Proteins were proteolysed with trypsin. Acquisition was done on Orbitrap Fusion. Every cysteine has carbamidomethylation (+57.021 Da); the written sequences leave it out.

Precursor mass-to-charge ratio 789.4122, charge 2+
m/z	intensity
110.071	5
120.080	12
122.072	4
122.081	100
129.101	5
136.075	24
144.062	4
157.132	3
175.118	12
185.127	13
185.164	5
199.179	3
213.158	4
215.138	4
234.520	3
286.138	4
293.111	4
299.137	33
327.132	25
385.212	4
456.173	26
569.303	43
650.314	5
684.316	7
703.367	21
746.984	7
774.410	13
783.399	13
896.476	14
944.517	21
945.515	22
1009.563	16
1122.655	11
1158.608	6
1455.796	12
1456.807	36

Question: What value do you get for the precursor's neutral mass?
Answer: Mass (neutral) 1576.810 Da, computed as (m/z − 1.00728) × 2.

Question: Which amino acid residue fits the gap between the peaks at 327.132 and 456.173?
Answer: Gap of 129.041 observed, consistent with residue mass 129.043 for glutamate (E).

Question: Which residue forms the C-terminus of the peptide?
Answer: K (lysine).

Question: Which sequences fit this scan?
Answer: YYEIILVDPSHTK [secure]

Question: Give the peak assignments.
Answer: H immonium at 110.071, y1-H2O at 129.101, Y immonium at 136.075, a2 at 299.137, b2 at 327.132, y3 at 385.212, b3 at 456.173, y5 at 569.303, y6 at 684.316, y7 at 783.399, y8 at 896.476, y9 at 1009.563, y10 at 1122.655

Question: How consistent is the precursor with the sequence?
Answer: Taking 789.4141 as the calculated m/z, the error equals -2.4 ppm.

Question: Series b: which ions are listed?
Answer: b2 and b3.

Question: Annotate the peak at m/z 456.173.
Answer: m/z 456.173 is b3: the first 3 residues (YYE), charge 1+.

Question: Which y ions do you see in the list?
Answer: y3, y5, y6, y7, y8, y9 and y10.